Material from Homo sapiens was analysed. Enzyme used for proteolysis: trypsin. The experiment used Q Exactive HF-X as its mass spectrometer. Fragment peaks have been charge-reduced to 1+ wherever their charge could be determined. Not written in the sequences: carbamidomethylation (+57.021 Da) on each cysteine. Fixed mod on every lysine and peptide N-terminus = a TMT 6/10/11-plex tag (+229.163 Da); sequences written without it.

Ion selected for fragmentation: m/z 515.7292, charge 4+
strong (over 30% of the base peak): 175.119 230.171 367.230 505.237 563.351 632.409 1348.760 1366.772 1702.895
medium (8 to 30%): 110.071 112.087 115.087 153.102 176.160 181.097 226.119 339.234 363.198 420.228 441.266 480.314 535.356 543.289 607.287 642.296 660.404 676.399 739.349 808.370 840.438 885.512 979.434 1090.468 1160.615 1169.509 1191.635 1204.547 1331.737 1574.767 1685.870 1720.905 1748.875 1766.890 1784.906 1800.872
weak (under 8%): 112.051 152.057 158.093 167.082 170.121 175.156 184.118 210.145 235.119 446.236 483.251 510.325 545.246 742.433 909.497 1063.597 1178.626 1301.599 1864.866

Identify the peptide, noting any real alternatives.
HLT[Phospho]PPQGNS[Phospho]PHSNER
Confidence: confident, 99%

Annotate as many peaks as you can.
{"H immonium": 110.07, "R-NH3 immonium": 112.09, "y1-NH3": 158.09, "y1": 175.12, "b1++": 184.12, "intact tag": 230.17, "a1": 339.23, "b1": 367.23, "b2": 480.31, "y4": 505.24, "b3-H3PO4": 563.35, "y5": 642.30, "b4-H3PO4": 660.40, "y6": 739.35, "y7-H3PO4": 808.37, "b6-H3PO4": 885.51, "y9-H3PO4": 979.43, "y11-H3PO4": 1204.55, "y12-H3PO4": 1301.60}

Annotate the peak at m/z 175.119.
The m/z 175.119 peak is y1, meaning the last residue (R), charge 1+.

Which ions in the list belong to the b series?
b1 and b2.